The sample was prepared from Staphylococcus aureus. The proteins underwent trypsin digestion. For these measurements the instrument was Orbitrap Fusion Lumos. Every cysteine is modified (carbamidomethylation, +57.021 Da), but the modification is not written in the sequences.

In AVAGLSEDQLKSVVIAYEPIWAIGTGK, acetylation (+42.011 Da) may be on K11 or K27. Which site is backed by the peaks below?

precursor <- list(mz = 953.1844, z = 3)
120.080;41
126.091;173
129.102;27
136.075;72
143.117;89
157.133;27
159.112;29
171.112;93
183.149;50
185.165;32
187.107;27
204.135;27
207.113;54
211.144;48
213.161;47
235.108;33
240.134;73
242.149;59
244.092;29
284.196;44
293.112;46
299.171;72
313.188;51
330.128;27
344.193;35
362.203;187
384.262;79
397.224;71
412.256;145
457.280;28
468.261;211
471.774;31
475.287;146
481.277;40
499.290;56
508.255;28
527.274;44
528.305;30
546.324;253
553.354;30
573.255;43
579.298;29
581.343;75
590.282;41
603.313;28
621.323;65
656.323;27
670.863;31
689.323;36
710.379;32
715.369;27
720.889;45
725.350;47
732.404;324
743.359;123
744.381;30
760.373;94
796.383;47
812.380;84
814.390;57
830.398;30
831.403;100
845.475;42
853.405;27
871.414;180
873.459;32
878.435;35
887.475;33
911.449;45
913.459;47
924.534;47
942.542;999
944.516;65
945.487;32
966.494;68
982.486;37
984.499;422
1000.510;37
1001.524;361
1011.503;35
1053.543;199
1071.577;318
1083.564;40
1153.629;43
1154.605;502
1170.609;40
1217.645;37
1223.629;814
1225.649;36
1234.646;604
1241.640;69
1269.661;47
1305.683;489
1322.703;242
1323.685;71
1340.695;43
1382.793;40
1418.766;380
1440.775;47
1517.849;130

K11, not K27, is consistent with y9 at 942.542, b11 at 1154.605 and y11 at 1234.646. site: K11 | peptide: AVAGLSEDQLK[+42.0106]SVVIAYEPIWAIGTGK.

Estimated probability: 90%
Ion assignments: 942.542: y9, 1234.646: y11, 1154.605: b11, 1305.683: y12, 984.499: b10, 1418.766: y13, 732.404: y7, 1071.577: y10, 546.324: y6, 1322.703: b13-H2O, 468.261: internal PIWA, 362.203: y4, 871.414: b9, 126.091: Imm-K(ac)-NH3, 475.287: y5, 412.256: b5, 1517.849: y14, 743.359: b8, 171.112: b2, 143.117: a2, 384.262: a5, 581.343: internal PIWAI, 136.075: Imm-Y, 299.171: b4, 397.224: internal PIW, 1323.685: b13-NH3, 1241.640: b12, 966.494: b10-H2O, 621.323: b12^2, 242.149: b3, 499.290: b6, 207.113: internal AY-CO, 183.149: internal PI-CO, 211.144: internal PI, 725.350: b8-H2O, 213.161: internal VI, 924.534: y9-H2O, 293.112: internal YE, 284.196: internal LK[+42.0106], 1340.695: b13, 481.277: b6-H2O, 344.193: y4-H2O, 235.108: internal AY, 185.165: internal VI-CO, 670.863: b13^2, 471.774: y9^2, 244.092: internal DQ, 457.280: y5-H2O, 204.135: y2, 187.107: y2-NH3, 853.405: b9-H2O, 715.369: y7-NH3, 129.102: y1-H2O